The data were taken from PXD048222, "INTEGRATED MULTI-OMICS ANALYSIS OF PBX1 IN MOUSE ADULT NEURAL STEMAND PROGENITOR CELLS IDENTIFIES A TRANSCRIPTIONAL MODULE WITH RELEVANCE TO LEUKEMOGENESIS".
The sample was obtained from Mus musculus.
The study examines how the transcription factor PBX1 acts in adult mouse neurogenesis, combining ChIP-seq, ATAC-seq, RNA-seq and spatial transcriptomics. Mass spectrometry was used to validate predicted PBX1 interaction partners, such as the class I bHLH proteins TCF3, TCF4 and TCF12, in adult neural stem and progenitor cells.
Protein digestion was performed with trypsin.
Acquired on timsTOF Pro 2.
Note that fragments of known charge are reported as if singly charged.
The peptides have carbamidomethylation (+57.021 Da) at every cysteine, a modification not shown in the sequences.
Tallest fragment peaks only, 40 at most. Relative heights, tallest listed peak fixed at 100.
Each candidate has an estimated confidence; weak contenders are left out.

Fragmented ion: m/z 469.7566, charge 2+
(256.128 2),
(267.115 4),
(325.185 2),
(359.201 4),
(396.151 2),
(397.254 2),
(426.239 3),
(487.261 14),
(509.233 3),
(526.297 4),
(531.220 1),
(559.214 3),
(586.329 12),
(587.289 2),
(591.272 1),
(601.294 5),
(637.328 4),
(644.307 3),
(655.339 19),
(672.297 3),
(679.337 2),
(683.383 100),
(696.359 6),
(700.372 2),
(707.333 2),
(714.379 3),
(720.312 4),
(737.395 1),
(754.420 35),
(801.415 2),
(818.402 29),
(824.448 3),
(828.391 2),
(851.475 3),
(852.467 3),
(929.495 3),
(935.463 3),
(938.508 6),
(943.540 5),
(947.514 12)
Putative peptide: SPAPVQSPR, probability 99%
Chemical formula: C40H67N13O13
Mass error: +0.6 ppm
Matched intensity: 57%
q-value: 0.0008
Measured neutral mass: 937.499 Da
Residues whose order the peaks leave open: S7-R9
Annotated peaks: b3 = 256.128 | int PVQ = 325.185 | y3 = 359.201 | y8++ = 426.239 | y4 = 487.261 | y5 = 586.329 | y6 = 683.383 | y7-NH3 = 737.395 | y7 = 754.420 | y8 = 851.475 | prec = 938.508